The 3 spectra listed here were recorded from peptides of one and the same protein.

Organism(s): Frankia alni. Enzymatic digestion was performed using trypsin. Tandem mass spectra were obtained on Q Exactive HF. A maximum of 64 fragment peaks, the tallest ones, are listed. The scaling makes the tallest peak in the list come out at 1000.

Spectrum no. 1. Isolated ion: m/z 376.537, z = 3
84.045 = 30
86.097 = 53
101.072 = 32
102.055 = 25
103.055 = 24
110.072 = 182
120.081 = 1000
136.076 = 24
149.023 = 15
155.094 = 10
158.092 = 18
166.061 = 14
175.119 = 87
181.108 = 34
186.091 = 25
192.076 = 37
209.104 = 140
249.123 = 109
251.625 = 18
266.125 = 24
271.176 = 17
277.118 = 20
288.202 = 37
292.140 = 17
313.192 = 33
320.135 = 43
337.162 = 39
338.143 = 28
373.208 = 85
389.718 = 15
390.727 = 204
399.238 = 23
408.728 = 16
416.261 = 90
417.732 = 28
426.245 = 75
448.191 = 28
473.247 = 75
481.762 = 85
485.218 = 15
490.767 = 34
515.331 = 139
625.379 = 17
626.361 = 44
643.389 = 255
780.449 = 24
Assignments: 84.045 imm(E-H2O); 86.097 imm(L/I); 101.072 imm(Q); 102.055 imm(E); 110.072 imm(H); 120.081 imm(F); 158.092 y1-NH3; 175.119 y1; 181.108 int(AH-CO); 209.104 int(AH); 249.123 a2; 266.125 int(HQ); 271.176 y2-NH3; 277.118 b2; 288.202 y2; 320.135 int(EAH-H2O); 337.162 int(AHQ); 338.143 int(EAH); 390.727 y6++; 399.238 y3-NH3; 416.261 y3; 417.732 y7-NH3++; 426.245 y7++; 481.762 y8-H2O++; 485.218 b4; 490.767 y8++; 515.331 y4; 626.361 y5-NH3; 643.389 y5; 780.449 y6
Proposed sequence: FEAHQVQIR
ID confidence: confident
Could also be: none found

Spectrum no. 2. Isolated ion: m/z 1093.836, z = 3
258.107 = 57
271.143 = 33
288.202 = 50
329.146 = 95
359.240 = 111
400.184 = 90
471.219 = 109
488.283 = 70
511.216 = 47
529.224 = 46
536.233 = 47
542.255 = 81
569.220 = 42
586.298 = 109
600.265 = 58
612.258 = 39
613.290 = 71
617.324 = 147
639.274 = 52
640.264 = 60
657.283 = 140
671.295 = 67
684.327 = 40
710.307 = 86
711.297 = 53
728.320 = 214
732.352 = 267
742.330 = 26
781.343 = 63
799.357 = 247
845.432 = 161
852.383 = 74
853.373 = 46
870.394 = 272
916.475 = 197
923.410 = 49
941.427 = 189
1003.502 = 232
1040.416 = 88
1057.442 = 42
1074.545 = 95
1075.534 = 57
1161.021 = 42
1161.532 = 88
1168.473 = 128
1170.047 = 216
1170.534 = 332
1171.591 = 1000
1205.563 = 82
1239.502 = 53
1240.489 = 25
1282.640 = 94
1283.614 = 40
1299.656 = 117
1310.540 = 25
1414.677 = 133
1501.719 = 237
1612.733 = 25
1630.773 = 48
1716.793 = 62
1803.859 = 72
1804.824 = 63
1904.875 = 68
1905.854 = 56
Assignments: 258.107 int(QE); 271.143 b3; 288.202 y2; 329.146 int(AQE); 359.240 y3; 400.184 b4; 471.219 b5; 488.283 y4; 536.233 int(PSSYT); 569.220 b6-NH3; 586.298 y11++; 617.324 y5; 639.274 b7-H2O; 640.264 b7-NH3; 657.283 b7; 710.307 b8-H2O; 711.297 b8-NH3; 728.320 b8; 732.352 y6; 781.343 b9-H2O; 799.357 b9; 845.432 y7; 852.383 b10-H2O; 853.373 b10-NH3; 870.394 b10; 916.475 y8; 923.410 b11-H2O; 941.427 b11; 1003.502 y9; 1074.545 y10; 1161.021 y22-H2O++; 1161.532 y22-NH3++; 1170.047 y22++; 1171.591 y11; 1205.563 y23++; 1282.640 y12-NH3; 1299.656 y12; 1414.677 y13; 1501.719 y14; 1612.733 y15-NH3; 1716.793 y16; 1803.859 y17; 1904.875 y18
Proposed sequence: AAQEADAAAAAPSSYTSSQSDQPASAIDEEALR
ID confidence: confident
Could also be: none found

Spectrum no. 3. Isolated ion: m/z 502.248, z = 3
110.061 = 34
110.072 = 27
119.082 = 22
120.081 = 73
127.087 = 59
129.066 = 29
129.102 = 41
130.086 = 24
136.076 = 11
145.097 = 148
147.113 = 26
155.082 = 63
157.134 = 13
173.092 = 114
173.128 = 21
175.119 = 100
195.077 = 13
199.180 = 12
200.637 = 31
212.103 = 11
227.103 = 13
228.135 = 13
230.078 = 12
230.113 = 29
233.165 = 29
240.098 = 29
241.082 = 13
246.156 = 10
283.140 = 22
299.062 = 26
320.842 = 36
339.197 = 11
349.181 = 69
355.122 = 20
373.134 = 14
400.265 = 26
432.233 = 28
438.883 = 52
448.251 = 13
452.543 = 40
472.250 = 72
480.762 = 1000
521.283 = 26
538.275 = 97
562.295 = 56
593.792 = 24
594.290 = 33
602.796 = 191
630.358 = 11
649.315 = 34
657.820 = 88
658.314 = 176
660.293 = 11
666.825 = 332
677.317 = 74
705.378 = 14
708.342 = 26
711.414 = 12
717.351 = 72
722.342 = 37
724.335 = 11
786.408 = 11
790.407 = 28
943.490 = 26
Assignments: 120.081 imm(F); 145.097 a2; 155.082 b2-H2O; 173.092 b2; 175.119 y1; 212.103 int(TQ-H2O); 230.113 int(TQ); 246.156 y2; 283.140 b3-H2O; 339.197 y5++; 355.122 int(QED-H2O); 373.134 int(QED); 432.233 y6++; 472.250 y7-NH3++; 480.762 y7++; 521.283 y4; 538.275 y8++; 593.792 y9-H2O++; 594.290 y9-H2O++ isotope; 602.796 y9++; 657.820 y10-H2O++; 658.314 y10-NH3++; 666.825 y10++; 708.342 y11-H2O++; 717.351 y11++; 786.408 int(PWRQFA); 943.490 y7-NH3
Proposed sequence: ATQEDPWRQFAR
ID confidence: confident
Could also be: none found

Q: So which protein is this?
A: Small ribosomal subunit protein bS1 (rpsA, Q0RPU6).

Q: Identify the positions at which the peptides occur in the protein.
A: ATQEDPWRQFAR (316-327), FEAHQVQIR (468-476), AAQEADAAAAAPSSYTSSQSDQPASAIDEEALR (477-509).

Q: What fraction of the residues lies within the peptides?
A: Out of 518 residues, 54; that is 10%.